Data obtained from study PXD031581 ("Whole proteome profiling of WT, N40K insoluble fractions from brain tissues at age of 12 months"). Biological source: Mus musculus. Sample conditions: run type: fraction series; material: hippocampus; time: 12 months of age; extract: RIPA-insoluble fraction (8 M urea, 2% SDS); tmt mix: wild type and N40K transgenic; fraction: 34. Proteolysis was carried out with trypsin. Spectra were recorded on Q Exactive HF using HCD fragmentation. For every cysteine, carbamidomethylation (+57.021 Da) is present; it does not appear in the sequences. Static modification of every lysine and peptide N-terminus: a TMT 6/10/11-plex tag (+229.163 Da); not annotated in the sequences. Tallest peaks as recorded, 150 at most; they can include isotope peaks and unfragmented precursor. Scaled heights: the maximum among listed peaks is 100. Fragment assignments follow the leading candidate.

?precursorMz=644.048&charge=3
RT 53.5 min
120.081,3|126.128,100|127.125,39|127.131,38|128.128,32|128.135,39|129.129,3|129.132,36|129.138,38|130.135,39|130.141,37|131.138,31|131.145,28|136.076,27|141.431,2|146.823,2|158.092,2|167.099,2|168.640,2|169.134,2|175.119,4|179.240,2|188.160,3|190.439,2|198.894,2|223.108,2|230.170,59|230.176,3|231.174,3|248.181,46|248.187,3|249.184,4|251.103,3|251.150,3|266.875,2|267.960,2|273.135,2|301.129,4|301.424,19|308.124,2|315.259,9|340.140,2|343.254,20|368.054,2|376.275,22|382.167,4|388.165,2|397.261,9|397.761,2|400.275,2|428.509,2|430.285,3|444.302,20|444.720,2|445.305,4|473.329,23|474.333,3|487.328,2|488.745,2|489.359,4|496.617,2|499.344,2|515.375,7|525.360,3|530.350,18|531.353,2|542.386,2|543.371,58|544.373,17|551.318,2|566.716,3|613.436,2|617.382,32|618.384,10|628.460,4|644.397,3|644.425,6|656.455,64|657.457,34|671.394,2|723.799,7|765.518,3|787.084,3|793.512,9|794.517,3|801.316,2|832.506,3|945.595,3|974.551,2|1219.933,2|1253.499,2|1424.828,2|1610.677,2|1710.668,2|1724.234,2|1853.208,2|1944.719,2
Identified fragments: 376.275 is y1 +K, 473.329 is y2 +P, 530.350 is y3 +G, 617.382 is y4 +S, 974.551 is y8, 343.254 is b1 +L, 444.302 is b2 +T, 543.371 is b3 +V, 656.455 is b4 +L, 793.512 is b5 +H, 397.261 is b5++, 525.360 is b3-H2O, 315.259 is a1, 515.375 is a3, 628.460 is a4, 765.518 is a5, 223.108 is internal YS-CO, 251.103 is internal YS, 251.150 is internal LH, 273.135 is internal HY-CO, 301.129 is internal HY, 308.124 is internal YSG, 136.076 is imm(Y), 230.170 is whole tag, 126.128 is reporter, 127.125 is reporter, 127.131 is reporter, 128.128 is reporter, 128.135 is reporter, 129.129 is reporter, 129.132 is reporter, 129.138 is reporter, 130.135 is reporter, 130.141 is reporter, 131.138 is reporter, 131.145 is reporter, 231.174 is whole tag iso1, 397.761 is b5++ iso1, 445.305 is b2 iso1, 474.333 is y2 iso1, 531.353 is y3 iso1, 544.373 is b3 iso1, 618.384 is y4 iso1, 657.457 is b4 iso1, 794.517 is b5 iso1
Possible identities: {"LTVLHYSGNVSGPK": "confident"}
PTMs: only the fixed ones
Formula: C82[13C]8H146N20[15N]2O24
Intensity explained: 83%
Cleavages seen: 10 of 13
From protein: 480-kDa ankyrinG (Ank3, W6PPR4)